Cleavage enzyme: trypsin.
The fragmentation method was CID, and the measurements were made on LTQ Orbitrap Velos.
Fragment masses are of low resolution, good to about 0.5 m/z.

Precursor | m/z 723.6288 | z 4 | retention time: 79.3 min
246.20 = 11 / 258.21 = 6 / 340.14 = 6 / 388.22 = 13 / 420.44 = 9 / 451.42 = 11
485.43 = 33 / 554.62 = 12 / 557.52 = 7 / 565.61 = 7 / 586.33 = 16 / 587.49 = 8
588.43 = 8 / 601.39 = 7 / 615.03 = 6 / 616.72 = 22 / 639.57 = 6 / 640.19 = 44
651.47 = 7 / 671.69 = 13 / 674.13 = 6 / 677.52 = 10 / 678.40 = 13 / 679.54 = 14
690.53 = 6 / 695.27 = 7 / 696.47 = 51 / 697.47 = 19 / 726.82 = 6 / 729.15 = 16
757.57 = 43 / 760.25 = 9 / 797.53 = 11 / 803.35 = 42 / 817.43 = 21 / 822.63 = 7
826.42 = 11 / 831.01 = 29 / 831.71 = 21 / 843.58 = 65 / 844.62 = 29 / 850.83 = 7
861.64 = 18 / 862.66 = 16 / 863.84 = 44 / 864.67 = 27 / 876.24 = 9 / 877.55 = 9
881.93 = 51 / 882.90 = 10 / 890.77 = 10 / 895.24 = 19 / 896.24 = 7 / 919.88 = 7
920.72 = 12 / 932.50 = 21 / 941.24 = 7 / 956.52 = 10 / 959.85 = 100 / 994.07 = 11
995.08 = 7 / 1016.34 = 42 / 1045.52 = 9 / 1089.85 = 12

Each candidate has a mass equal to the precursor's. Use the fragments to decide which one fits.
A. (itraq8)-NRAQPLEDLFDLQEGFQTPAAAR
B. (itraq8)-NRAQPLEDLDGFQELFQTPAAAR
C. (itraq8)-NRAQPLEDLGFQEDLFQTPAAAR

Answer: B
Matched b and y ions by option: 11 for A, 16 for B and 12 for C.

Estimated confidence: very high
Identified fragments: 959.85 (b14++), 843.58 (y8-H2O or a5), 757.57 (b11++), 1016.34 (b15++), 485.43 (y5), 831.01 (b12++), 616.72 (y11++), 895.24 (b13++), 861.64 (y8), 586.33 (y6), 729.15 (b10++), 671.69 (b9++), 388.22 (y4), 1089.85 (b16++), 246.20 (y2), 587.49 (y6 13C), 615.03 (b8++)